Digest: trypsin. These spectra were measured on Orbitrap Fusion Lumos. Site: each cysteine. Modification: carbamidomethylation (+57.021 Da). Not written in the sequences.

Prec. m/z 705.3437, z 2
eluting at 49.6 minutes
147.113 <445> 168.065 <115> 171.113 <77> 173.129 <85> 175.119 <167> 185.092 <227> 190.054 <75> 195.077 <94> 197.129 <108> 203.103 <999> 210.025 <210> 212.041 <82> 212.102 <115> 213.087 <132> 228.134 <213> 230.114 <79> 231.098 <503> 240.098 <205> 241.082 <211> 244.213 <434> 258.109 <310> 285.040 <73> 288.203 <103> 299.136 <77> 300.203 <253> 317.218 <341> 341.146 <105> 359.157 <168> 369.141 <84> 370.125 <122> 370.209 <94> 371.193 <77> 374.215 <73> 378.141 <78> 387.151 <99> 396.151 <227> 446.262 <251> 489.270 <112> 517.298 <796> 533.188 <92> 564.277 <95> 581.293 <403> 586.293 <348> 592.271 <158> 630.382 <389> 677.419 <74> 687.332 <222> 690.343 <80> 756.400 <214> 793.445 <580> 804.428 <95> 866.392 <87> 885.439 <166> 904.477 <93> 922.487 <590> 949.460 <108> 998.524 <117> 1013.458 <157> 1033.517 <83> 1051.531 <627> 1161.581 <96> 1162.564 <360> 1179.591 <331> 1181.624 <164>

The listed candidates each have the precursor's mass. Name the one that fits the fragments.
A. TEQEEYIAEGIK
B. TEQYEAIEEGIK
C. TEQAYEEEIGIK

A

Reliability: confident, 99%
Peak labels:
147.113 y1
171.113 GI internal
203.103 a2
213.087 b2-18
230.114 EQ-28 internal
231.098 b2
240.098 EQ-18 internal
258.109 EQ internal
317.218 y3
341.146 b3-18
359.157 b3
369.141 EQE-18 internal
371.193 IAEG internal
387.151 EQE internal
446.262 y4
517.298 y5
581.293 y10-18^2+
630.382 y6
793.445 y7
904.477 y8-18
922.487 y8
1033.517 y9-18
1051.531 y9
1161.581 y10-18
1162.564 y10-17
1179.591 y10